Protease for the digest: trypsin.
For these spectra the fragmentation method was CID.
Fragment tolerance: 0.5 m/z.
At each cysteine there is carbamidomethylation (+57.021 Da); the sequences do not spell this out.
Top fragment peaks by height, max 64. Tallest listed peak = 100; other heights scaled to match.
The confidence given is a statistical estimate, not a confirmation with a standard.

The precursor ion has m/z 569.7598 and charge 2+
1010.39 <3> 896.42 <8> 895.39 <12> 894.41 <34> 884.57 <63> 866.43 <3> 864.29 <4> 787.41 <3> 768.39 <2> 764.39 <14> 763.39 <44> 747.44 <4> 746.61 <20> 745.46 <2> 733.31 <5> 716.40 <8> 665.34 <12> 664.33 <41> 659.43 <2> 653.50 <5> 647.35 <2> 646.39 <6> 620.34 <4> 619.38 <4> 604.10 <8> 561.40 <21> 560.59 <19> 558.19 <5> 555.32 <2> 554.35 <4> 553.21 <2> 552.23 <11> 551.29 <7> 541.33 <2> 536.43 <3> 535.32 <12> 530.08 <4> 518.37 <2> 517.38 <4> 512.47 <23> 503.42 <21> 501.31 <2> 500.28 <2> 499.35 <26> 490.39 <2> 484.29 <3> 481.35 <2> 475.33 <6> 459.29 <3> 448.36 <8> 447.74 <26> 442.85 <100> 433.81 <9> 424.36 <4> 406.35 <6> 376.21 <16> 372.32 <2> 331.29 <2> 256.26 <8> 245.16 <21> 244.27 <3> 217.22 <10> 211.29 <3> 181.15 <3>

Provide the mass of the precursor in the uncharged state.
Applying (m/z − 1.00728) × 2 yields 1137.505 Da.

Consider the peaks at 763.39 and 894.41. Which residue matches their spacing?
Gap of 131.02 observed, consistent with residue mass 131.04 for methionine (M).

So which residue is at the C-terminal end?
K (lysine).

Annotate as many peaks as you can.
y3+ +MKK	406.35
y4+ +E	535.32
y5+ +E	664.33
y6+ +V	763.39
y7+ +M	894.41
y7++	447.74
y8++ +E	512.47
b2+ +DE	245.16
b3+ +M	376.21
b4+ +V	475.33
b5+ +E	604.10
b6+ +E	733.31
b7+ +M	864.29
y4-H2O+	517.38
y5-H2O+	646.39
y6-H2O+	745.46
y8-H2O++	503.42
a2+	217.22
parent-H2O++	560.59
y4+ 13C	536.43
y5+ 13C	665.34
y6+ 13C	764.39
y7+ 13C	895.39

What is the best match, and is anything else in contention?
DEMVEEMKK (0.99)

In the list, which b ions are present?
b2, b3, b4, b5, b6 and b7.

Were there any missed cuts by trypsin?
Cleavage was missed after K8, for a total of 1.